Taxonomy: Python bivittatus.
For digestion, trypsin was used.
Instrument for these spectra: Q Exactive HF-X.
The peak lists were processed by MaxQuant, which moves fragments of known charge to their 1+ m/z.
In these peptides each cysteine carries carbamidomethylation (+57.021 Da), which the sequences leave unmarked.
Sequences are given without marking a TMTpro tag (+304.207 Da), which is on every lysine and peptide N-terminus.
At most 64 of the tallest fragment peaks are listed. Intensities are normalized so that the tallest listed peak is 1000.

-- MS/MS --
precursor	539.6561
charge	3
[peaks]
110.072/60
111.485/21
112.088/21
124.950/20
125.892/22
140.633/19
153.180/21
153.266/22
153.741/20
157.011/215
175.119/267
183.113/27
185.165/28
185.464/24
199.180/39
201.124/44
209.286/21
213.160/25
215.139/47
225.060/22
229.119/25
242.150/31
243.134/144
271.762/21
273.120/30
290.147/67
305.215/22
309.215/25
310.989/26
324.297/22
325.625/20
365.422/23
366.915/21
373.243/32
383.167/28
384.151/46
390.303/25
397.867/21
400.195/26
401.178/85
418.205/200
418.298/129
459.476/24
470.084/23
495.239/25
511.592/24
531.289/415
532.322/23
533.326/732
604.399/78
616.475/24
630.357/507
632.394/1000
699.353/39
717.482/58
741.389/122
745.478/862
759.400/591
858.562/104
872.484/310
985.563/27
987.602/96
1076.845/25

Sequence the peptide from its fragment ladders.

Precursor m/z = 539.6561, charge = 3+, neutral mass = 1615.946 Da.

y series, read from the C-terminus, starting from water plus a proton (19.018):
y1 175.119: +156.101 = R
y2 290.147: +115.028 = D
y3 418.205: +128.058 = Q
y4 531.289: +113.084 = L/I
y5 630.357: +99.068 = V
y6 759.400: +129.043 = E
y7 872.484: +113.084 = L/I
y8 985.563: +113.079 = L/I
Last y ion to whole peptide (MH+): 631.39 = unidentified residues

We read the b series from the N-terminus, starting from a proton (1.007):
b1 418.298: +417.291 = L/I with the terminal +304.21
b2 533.326: +115.028 = D
b3 632.394: +99.068 = V
b4 745.478: +113.084 = L/I
b5 858.562: +113.084 = L/I
b6 987.602: +129.040 = E

Matched to IDVLLEVLQDR, 1615.947 Da calc. Telling L from I takes more than these masses.

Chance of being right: 99%
Peak annotations: Imm-R-17 = 112.088 | y1 = 175.119 | int. VL-28 = 185.165 | int. EV-28 = 201.124 | int. VL = 213.160 | int. LE-28 = 215.139 | int. EV = 229.119 | int. LQ = 242.150 | int. LE = 243.134 | y2-17 = 273.120 | y2 = 290.147 | cleaved tag = 305.215 | a1 = 390.303 | y3-18 = 400.195 | y3-17 = 401.178 | y3 = 418.205 | b1 = 418.298 | y4 = 531.289 | b2 = 533.326 | a3 = 604.399 | y5 = 630.357 | b3 = 632.394 | a4 = 717.482 | y6-18 = 741.389 | b4 = 745.478 | y6 = 759.400 | b5 = 858.562 | y7 = 872.484 | y8 = 985.563 | b6 = 987.602